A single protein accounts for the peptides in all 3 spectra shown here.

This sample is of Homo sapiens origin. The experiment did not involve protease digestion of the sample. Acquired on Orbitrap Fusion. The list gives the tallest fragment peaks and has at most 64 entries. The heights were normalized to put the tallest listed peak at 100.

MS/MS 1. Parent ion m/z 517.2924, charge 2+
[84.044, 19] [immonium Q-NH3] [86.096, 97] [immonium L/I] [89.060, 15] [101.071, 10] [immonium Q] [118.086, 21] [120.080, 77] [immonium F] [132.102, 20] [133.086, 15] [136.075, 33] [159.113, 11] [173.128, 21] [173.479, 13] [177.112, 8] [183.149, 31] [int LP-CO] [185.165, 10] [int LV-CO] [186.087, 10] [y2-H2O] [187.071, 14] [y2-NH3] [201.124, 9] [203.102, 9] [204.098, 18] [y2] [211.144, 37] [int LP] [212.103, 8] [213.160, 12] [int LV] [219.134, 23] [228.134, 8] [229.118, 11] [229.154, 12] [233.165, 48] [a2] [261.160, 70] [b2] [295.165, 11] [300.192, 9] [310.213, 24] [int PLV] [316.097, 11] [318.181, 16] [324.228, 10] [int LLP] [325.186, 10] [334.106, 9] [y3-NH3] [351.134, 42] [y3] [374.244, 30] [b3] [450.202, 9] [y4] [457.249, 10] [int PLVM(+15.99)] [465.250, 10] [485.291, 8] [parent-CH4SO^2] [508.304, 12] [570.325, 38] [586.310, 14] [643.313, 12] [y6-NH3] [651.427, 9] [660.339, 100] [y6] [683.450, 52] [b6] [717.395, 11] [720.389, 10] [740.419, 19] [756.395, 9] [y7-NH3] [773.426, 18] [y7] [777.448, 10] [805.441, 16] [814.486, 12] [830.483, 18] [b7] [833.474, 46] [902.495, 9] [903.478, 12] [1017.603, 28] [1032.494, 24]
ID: FLLPLVM(+15.99)QG, 0.99

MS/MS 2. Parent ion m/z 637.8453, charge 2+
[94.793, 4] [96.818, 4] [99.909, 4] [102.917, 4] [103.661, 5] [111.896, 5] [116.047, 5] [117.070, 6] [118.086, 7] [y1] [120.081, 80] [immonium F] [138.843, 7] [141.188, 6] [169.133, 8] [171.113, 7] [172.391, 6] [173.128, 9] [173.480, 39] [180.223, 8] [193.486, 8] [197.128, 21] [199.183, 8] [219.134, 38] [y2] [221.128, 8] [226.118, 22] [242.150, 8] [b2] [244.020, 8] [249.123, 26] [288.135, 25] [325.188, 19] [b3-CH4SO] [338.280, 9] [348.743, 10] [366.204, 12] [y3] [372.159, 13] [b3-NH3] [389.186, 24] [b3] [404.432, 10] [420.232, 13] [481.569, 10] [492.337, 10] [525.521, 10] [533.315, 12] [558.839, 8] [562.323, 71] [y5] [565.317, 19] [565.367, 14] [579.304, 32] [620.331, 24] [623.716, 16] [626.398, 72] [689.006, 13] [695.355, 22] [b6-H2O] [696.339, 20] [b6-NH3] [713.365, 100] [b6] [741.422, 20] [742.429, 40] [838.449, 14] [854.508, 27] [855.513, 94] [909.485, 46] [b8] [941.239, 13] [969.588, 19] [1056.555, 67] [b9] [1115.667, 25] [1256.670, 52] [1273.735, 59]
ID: QIM(+15.99)PQVPVFTV, 0.99

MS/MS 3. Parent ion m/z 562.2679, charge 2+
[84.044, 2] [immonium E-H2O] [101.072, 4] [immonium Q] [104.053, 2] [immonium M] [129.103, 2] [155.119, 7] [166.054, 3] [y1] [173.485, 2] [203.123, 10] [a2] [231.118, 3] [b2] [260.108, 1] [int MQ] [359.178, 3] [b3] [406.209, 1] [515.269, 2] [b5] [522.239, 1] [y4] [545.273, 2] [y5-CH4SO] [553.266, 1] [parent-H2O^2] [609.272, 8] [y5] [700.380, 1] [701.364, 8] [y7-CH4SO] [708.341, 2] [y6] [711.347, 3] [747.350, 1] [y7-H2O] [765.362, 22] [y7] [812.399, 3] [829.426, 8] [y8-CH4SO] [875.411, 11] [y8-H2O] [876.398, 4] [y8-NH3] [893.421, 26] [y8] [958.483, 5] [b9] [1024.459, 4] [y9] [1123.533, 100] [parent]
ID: VMQGVSRAEM(+15.99), 0.99

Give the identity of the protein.
Interferon gamma receptor 1 (IFNGR1, P15260).

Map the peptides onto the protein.
FLLPLVMQG (5-13), VMQGVSRAEM (10-19), QIMPQVPVFTV (51-61).

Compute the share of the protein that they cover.
That is 26 of 489 residues, so 5%.